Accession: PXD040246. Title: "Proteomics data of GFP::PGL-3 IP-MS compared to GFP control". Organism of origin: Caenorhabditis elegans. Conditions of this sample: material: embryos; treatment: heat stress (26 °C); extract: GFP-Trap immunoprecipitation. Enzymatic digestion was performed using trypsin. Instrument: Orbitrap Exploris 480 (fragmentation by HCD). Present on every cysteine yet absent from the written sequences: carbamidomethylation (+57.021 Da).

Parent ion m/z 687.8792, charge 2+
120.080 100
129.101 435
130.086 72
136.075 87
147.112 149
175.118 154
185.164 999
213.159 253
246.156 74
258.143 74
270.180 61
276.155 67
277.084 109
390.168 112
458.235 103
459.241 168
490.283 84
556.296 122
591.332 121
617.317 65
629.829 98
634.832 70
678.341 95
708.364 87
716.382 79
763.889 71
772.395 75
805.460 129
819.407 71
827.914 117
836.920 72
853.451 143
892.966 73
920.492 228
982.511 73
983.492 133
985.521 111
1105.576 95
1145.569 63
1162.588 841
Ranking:
- LVGGQDTLTTIEK (prob. 0.99)
Modified residues: none | Precursor mass error: +2.6 ppm | Backbone bonds with an ion: 8 of 12 | Protein: Peptidyl-prolyl cis-trans isomerase 4 (cyn-4, P52012) | Position in protein: 400-412 | Taxon: Caenorhabditis elegans | Observed mass: 1373.744 Da
Fragment annotation: 129.101 y_1-H2O, 130.086 y_1-NH3, 147.112 y_1, 185.164 a_2, 213.159 b_2, 258.143 y_2-H2O, 270.180 b_3, 276.155 y_2, 490.283 y_4, 591.332 y_5, 805.460 y_7, 920.492 y_8, 1105.576 y_10, 1145.569 y_11-NH3, 1162.588 y_11